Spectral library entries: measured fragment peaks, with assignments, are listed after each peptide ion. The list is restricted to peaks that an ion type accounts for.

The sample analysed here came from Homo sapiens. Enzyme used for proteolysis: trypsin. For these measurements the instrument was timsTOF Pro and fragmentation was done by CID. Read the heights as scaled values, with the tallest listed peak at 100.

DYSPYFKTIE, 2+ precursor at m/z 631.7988
251.103, 47 <a2>
261.146, 10 <y2>
279.098, 18 <b2>
366.131, 29 <b3>
408.194, 12 <int(PYF)>
449.242, 43 <y7++>
490.291, 26 <y4>
492.757, 17 <y8++>
536.285, 30 <int(PYFK)>
619.341, 13 <y5-H2O>
637.339, 14 <int(PYFKT)>
637.356, 55 <y5>
750.416, 17 <int(PYFKTI)>
773.310, 17 <b6>
800.416, 32 <y6>
879.458, 9 <y7-H2O>
897.472, 100 <y7>
966.495, 29 <y8-H2O>
984.456, 9 <b8-H2O>
984.501, 49 <y8>
ID confidence: firm